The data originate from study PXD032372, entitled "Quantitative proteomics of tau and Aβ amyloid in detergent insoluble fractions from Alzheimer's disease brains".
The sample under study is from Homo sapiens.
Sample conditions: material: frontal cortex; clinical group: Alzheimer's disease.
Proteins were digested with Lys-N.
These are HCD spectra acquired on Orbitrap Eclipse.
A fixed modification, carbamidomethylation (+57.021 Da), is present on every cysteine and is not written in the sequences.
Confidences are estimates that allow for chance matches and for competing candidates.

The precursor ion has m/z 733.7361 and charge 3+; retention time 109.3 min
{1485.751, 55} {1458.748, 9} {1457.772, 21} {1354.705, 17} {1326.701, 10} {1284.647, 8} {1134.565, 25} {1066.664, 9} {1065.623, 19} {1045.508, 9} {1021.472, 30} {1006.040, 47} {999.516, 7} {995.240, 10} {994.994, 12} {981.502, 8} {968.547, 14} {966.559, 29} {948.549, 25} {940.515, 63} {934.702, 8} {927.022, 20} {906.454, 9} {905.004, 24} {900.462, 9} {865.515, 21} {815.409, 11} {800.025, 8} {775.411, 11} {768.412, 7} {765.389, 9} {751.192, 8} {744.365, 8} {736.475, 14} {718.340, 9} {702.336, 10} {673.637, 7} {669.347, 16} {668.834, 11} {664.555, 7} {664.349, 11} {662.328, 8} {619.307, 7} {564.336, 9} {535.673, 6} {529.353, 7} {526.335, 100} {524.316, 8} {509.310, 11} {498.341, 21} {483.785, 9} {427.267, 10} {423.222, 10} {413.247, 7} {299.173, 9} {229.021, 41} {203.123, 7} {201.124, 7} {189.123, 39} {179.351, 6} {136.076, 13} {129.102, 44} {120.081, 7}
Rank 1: KGQLVPLETVLDMLRDAMVA (99%)
Mods: none | Calculated mass: 2198.1803 Da | Mass error: +2.8 ppm | Bonds covered: 13 of 19 | Protein: Adenylate kinase isoenzyme 1 (AK1, P00568) | Location: 63-82 | Species: Homo sapiens | Stretches of unproven order: K1-L4, P6-L7, R15-D16, V19-A20
Ions assigned: y2 (189.12), int. TV (201.12), int. GQL (299.17), b4 (427.27), b9++ (483.79), a5 (498.34), b5-NH3 (509.31), b10-H2O++ (524.32), b5 (526.34), y6 (662.33), b7 (736.48), y7 (775.41), b8 (865.52), b16++ (905.00), y8 (906.45), b17++ (940.52), b9-H2O (948.55), b9 (966.56), b18++ (1006.04), y9 (1021.47), b10 (1065.62), y10 (1134.57)